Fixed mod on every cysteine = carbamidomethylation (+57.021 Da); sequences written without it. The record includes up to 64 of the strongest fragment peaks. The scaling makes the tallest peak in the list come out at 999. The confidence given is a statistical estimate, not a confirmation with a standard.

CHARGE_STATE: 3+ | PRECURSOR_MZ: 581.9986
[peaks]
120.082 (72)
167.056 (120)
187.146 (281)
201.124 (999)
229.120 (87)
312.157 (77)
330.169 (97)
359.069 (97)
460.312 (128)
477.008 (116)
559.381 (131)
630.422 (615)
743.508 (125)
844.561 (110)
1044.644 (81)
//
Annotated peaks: y3(2+) 187.146; a2 201.124; b2 229.120; b3-H2O 312.157; b3 330.169; y4 460.312; y5 559.381; y6 630.422; y7 743.508; y8 844.561; y10 1044.644
Assignment: DITLQEAETIAVSILK
Match confidence: 0.50
Runners-up: DLTLQEAETIAVSILK, 0.50
These differ only by I and L, which have the same mass.
Precursor neutral mass: 1742.974 Da

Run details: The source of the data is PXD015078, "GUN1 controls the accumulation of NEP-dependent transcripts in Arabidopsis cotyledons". The sample was prepared from Arabidopsis thaliana. Recorded for this sample: strain: Col-0; genotype: wild type; material: seedlings (cotyledons); treatment: lincomycin; time: 6 days after sowing; extract: soluble protein fraction. The peptides result from digestion with trypsin. The spectra were recorded on Q Exactive.